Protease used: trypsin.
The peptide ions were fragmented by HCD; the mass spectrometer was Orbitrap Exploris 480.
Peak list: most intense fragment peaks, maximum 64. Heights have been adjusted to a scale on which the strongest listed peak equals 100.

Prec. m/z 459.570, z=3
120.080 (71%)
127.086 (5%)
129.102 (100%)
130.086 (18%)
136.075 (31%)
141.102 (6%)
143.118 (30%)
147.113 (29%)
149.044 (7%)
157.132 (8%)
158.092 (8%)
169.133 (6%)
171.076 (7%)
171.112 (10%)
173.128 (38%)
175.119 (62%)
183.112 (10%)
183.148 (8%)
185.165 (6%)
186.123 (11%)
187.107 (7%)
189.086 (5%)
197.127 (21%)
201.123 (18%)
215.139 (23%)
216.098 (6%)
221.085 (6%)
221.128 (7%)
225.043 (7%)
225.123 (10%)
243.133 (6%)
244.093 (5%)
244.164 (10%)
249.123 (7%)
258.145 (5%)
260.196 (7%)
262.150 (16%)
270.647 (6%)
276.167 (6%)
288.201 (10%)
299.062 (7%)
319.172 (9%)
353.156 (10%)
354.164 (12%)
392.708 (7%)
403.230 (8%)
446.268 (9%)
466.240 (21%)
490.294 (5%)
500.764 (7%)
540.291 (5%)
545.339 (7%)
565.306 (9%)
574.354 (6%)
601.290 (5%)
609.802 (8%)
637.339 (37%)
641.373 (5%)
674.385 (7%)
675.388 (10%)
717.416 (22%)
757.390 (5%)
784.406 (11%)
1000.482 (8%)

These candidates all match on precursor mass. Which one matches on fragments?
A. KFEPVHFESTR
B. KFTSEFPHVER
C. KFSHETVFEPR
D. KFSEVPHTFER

KFTSEFPHVER, labeled B. Matched b and y ion counts: 2 for A, 10 for B, 2 for C and 2 for D.

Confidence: 99%
Interpreted peaks: [(120.080, "immonium F"), (175.119, "y_1"), (637.339, "y_5"), (784.406, "y_6"), (319.172, "y_5^2"), (1000.482, "y_8"), (403.230, "y_3"), (158.092, "y_1-17"), (392.708, "y_6^2"), (276.167, "b_2"), (270.647, "y_4^2"), (540.291, "y_4")]